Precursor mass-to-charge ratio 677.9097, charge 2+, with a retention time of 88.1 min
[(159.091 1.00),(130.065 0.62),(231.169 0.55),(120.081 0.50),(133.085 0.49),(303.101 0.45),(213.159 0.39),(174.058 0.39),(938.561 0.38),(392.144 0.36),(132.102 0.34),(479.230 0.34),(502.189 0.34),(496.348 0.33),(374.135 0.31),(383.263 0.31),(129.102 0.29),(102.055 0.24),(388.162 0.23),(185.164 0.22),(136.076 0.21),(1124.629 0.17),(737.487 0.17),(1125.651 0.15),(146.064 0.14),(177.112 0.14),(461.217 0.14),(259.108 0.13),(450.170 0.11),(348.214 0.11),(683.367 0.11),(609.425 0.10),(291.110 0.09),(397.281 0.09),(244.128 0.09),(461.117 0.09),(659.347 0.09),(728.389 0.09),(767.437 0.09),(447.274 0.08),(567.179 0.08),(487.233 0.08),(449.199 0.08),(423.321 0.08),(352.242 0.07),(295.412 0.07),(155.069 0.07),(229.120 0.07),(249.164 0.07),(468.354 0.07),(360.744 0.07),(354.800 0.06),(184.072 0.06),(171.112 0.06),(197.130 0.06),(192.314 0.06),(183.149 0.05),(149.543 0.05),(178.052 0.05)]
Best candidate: VLLGLLQSGGWVL (confidence 0.99)
Modifications: none | Monoisotopic mass: 1353.8020 Da | Error: +2.1 ppm | Share of listed intensity explained: 37% | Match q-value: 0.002 | Protein match: Lanosterol 14-alpha demethylase (Cyp51a1, Q8K0C4) | Residues: 2-14 | Measured neutral mass: 1353.805 Da
Peak annotations:
* 159.091 = imm(W)
* 231.169 = y2
* 213.159 = b2
* 938.561 = b10
* 132.102 = y1
* 496.348 = b5
* 383.263 = b4
* 388.162 = int(SGGW)
* 185.164 = a2
* 1124.629 = b11
* 737.487 = b7
* 609.425 = b6
* 397.281 = int(LLGL)
* 468.354 = a5

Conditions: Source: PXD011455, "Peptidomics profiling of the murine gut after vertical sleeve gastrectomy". organism=Mus musculus. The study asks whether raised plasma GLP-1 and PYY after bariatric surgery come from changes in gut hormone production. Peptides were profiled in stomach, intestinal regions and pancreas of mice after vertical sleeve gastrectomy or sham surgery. Which protease was used? None; the peptides were measured undigested. Mass spectrometer used: Q Exactive.